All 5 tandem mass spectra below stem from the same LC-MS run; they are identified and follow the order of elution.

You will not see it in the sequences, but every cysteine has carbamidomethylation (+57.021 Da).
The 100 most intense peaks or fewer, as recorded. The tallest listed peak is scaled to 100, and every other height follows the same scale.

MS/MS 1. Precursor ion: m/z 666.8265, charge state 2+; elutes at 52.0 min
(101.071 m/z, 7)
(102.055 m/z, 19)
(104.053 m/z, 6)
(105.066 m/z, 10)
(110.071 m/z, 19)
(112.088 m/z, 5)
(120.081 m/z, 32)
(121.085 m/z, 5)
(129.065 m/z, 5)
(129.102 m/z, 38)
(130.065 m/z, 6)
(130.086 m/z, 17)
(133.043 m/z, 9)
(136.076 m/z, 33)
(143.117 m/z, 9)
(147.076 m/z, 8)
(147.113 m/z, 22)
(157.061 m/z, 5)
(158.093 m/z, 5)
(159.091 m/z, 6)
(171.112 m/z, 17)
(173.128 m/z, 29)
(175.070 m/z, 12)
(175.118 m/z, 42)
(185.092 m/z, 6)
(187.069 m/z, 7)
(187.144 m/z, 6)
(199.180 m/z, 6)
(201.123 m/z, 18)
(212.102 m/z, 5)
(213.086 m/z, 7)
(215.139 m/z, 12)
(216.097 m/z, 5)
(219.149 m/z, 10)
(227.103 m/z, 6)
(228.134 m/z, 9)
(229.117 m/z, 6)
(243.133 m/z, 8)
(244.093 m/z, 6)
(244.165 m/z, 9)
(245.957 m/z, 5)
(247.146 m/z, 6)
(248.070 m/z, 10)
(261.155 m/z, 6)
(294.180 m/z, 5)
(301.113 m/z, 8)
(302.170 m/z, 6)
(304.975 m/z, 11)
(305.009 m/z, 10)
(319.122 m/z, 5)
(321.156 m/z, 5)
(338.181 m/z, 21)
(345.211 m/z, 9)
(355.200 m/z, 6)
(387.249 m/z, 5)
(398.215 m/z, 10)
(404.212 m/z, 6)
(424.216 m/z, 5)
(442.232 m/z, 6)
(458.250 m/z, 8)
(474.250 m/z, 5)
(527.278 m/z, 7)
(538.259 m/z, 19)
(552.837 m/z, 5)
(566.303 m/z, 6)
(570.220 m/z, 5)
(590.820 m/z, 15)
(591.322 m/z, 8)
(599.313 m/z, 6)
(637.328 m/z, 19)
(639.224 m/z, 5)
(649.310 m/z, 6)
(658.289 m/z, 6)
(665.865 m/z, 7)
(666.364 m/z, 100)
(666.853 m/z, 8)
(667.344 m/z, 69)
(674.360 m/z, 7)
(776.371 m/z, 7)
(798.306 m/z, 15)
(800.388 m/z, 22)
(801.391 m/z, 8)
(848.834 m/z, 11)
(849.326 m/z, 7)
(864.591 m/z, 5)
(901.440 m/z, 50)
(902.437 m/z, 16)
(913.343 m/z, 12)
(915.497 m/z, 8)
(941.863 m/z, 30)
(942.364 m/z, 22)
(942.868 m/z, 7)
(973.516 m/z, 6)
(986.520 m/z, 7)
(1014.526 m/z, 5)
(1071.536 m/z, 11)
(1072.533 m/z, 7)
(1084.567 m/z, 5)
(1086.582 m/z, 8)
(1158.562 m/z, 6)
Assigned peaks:
y7: 901.440
y1: 175.118
imm(Y): 136.076
y6: 800.388
y2: 338.181
imm(E): 102.055
y5: 637.328
y4: 538.259
y7 isotope: 902.437
b2: 175.070
y9: 1071.536
b4-H2O: 301.113
a2: 147.076
y6 isotope: 801.391
y9-H2O 2+: 527.278
y9 isotope: 1072.533
y10: 1158.562
b3-H2O: 244.093
imm(R-NH3): 112.088
y1-NH3: 158.093
y2-NH3: 321.156
b2-H2O: 157.061
y8: 1014.526
b4: 319.122
Candidates: {"SSSGLTYVAEYR": 0.99}
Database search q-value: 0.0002 | Observed mass: 1331.638 Da

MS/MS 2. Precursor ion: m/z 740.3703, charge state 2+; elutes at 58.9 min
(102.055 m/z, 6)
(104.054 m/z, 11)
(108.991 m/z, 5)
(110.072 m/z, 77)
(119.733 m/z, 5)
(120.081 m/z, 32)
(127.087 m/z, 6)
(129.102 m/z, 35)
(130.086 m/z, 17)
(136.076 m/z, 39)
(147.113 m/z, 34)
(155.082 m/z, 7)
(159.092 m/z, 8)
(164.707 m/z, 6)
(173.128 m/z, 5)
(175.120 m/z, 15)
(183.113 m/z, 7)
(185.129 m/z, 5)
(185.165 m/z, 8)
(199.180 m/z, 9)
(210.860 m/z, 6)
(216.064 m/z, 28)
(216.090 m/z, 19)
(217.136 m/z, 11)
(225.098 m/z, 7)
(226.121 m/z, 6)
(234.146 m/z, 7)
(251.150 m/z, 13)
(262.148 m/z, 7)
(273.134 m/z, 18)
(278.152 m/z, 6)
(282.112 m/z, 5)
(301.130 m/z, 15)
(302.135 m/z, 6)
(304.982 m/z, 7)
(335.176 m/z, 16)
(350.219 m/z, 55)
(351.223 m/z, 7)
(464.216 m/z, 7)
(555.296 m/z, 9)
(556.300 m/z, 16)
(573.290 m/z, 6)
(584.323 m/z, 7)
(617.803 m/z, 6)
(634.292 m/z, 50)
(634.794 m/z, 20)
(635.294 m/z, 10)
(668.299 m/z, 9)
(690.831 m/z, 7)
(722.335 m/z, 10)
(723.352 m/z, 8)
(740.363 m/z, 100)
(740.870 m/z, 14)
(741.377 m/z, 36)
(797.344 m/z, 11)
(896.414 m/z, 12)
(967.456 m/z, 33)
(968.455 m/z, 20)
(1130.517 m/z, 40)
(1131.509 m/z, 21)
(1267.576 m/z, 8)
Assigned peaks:
parent 2+: 740.363
imm(H): 110.072
b3: 350.219
y11 2+: 634.292
y10: 1130.517
imm(Y): 136.076
y1-H2O: 129.102
y1: 147.113
y9: 967.456
imm(F): 120.081
y9 isotope: 968.455
y11 2+ isotope: 634.794
int HY-CO: 273.134
y1-NH3: 130.086
y3: 335.176
int HY: 301.130
parent 2+ isotope: 740.870
int LH: 251.150
y8: 896.414
imm(M): 104.054
y7: 797.344
y11 2+ 2nd isotope: 635.294
y6: 668.299
y11: 1267.576
a2: 185.165
b3 isotope: 351.223
y4: 464.216
b5: 584.323
y12 2+: 690.831
imm(E): 102.055
int HY isotope: 302.135
y2: 278.152
b10 2+: 573.290
Candidates: {"VLHYAVEGFEGMK": 0.99}
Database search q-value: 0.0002 | Observed mass: 1478.726 Da

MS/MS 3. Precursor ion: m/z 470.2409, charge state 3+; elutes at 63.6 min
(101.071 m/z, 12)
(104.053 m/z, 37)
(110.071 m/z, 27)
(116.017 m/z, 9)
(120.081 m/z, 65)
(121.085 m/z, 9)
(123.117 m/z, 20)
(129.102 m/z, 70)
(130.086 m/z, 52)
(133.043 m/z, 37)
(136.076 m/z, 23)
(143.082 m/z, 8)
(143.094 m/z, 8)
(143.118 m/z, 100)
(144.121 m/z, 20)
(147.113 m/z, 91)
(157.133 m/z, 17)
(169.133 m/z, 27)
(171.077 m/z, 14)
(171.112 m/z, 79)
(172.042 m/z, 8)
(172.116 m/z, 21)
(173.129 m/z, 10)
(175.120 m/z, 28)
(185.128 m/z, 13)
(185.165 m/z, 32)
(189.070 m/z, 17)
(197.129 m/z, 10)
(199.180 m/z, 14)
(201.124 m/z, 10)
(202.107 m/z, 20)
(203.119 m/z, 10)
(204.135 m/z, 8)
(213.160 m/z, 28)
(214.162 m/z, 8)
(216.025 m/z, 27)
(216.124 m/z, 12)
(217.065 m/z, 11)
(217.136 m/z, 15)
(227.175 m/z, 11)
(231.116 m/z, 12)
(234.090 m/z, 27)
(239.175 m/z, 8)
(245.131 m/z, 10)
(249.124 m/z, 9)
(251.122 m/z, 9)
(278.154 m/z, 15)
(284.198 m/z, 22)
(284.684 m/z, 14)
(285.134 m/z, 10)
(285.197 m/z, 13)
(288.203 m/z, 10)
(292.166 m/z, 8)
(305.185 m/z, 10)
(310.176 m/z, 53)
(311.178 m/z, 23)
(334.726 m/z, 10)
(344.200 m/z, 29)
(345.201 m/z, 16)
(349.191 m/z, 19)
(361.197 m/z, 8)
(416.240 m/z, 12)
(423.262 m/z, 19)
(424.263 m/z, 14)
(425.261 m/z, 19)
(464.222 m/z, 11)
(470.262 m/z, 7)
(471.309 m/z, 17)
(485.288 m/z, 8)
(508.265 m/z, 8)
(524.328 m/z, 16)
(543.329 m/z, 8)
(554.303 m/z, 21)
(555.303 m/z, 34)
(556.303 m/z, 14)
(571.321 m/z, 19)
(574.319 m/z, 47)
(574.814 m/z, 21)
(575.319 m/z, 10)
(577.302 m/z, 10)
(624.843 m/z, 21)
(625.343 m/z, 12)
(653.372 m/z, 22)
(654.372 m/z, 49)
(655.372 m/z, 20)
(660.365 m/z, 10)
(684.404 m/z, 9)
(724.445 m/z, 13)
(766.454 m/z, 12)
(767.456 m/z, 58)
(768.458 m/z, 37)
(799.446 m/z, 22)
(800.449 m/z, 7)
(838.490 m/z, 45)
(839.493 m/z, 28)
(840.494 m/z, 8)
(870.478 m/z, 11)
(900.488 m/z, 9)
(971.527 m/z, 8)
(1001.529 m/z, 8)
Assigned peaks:
y1: 147.113
y1-H2O: 129.102
imm(F): 120.081
y1-NH3: 130.086
y10 2+: 574.319
a1: 133.043
imm(M): 104.053
a2: 234.090
y11 2+: 624.843
y3: 349.191
y2: 278.154
y11 2+ isotope: 625.343
y4: 464.222
y5: 577.302
imm(F) isotope: 121.085
int GFR: 361.197
Candidates: {"CTGFRPILDAMK": 0.99}
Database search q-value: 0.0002 | Observed mass: 1407.701 Da

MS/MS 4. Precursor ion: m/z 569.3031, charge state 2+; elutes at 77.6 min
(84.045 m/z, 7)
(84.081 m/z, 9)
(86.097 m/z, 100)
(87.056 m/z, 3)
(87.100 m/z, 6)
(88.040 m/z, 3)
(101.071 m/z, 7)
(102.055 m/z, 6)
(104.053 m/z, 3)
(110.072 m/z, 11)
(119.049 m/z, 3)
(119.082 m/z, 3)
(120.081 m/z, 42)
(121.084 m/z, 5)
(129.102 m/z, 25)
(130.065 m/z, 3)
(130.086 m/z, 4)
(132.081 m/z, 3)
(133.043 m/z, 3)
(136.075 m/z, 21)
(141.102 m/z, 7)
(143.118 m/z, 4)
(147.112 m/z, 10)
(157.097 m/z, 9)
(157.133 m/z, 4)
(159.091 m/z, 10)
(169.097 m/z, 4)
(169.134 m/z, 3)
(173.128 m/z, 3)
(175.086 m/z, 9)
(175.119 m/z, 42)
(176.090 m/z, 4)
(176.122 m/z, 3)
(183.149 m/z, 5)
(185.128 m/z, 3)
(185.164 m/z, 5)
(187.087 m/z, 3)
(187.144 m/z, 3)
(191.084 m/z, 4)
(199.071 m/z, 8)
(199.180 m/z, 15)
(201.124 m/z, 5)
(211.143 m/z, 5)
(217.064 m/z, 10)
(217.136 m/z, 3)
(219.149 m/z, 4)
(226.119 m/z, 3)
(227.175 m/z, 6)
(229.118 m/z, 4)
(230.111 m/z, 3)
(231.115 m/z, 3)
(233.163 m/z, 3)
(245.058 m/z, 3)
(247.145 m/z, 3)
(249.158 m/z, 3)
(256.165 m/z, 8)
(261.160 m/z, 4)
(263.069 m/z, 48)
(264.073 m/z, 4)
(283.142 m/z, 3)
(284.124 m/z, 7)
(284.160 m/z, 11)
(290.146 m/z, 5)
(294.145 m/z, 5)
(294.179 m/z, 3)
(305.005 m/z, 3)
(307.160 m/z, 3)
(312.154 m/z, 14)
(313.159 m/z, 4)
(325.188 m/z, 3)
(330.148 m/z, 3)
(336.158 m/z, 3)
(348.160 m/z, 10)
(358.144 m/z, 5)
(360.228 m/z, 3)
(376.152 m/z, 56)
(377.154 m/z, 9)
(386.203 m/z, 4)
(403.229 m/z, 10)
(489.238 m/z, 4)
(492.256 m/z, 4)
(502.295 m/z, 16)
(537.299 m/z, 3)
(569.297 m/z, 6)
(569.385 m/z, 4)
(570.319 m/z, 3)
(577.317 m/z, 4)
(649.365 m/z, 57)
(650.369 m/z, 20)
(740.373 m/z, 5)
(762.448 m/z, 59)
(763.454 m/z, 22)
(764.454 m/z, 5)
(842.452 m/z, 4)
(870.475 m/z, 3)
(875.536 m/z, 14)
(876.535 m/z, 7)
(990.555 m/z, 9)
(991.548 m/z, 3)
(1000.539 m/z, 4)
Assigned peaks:
imm(L/I): 86.097
y6: 762.448
y5: 649.365
b3: 376.152
b2: 263.069
y1: 175.119
imm(F): 120.081
y6 isotope: 763.454
y5 isotope: 650.369
y4: 502.295
int II-CO: 199.180
b3-CH4SO: 312.154
y7: 875.536
a3: 348.160
y3: 403.229
b3 isotope: 377.154
y8: 990.555
b2-CH4SO: 199.071
y7 isotope: 876.535
imm(L/I) isotope: 87.100
parent 2+: 569.297
int II: 227.175
int DI-CO: 201.124
y6 2nd isotope: 764.454
b3-H2O: 358.144
imm(F) isotope: 121.084
y2: 290.146
int DI: 229.118
int FV-CO: 219.149
y3-NH3: 386.203
b4: 489.238
b3-CH4SO isotope: 313.159
int IF: 261.160
b2 isotope: 264.073
int IF-CO: 233.163
imm(M): 104.053
parent-CH4SO 2+: 537.299
int IFV: 360.228
imm(D): 88.040
b2-H2O: 245.058
y5 2+: 325.188
int FV: 247.145
y1 isotope: 176.122
Candidates: {"M(+15.99)DIIFVLDR": 0.99}
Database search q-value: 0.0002 | Observed mass: 1136.592 Da

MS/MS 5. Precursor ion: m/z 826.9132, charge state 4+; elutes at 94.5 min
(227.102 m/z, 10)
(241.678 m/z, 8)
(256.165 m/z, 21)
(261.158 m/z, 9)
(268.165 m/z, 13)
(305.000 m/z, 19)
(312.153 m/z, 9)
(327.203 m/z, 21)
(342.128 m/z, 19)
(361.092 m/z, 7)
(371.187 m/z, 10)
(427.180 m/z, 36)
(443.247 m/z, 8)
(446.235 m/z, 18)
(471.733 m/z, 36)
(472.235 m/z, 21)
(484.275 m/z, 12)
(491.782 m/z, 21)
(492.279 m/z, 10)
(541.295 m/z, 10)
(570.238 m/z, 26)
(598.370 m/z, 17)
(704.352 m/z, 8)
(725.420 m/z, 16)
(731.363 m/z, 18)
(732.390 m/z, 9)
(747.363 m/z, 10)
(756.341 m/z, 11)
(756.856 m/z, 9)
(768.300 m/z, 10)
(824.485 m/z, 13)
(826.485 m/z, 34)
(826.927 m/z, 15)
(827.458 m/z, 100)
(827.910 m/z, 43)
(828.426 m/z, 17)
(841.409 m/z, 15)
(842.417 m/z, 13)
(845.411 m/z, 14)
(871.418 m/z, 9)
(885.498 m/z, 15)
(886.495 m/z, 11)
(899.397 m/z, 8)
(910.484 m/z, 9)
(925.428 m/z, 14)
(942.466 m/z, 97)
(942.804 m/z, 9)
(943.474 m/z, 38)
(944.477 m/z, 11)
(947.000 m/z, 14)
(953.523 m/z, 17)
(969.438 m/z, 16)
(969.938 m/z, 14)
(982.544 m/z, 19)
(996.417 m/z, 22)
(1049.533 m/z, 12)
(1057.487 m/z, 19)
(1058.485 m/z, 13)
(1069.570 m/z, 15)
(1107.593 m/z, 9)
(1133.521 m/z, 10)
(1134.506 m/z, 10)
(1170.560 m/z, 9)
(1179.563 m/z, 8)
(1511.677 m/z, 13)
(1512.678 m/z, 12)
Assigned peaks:
y9: 942.466
y9 isotope: 943.474
y9 2+: 471.733
int PDVD: 427.180
int PEDLD: 570.238
b4: 327.203
b3: 256.165
y9 2+ isotope: 472.235
int DPE: 342.128
y10: 1057.487
y4: 446.235
y7: 731.363
b10: 953.523
y18 2+: 969.438
b8: 725.420
y18 2+ isotope: 969.938
y8: 845.411
y9-NH3: 925.428
b9: 824.485
y10 isotope: 1058.485
y14: 1511.677
int PGL: 268.165
y14 isotope: 1512.678
y9 2nd isotope: 944.477
y14 2+: 756.341
int EP: 227.102
b12: 1107.593
int LF: 261.158
int PDV: 312.153
y11: 1170.560
Candidates: {"AIAALVDAVEPGLFPDVDPEDLDPNDAVNNAK": 0.90}
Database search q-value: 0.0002 | Observed mass: 3303.624 Da

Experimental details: Peptides were produced with trypsin as the protease. Which instrument and fragmentation? Q Exactive HF-X and HCD.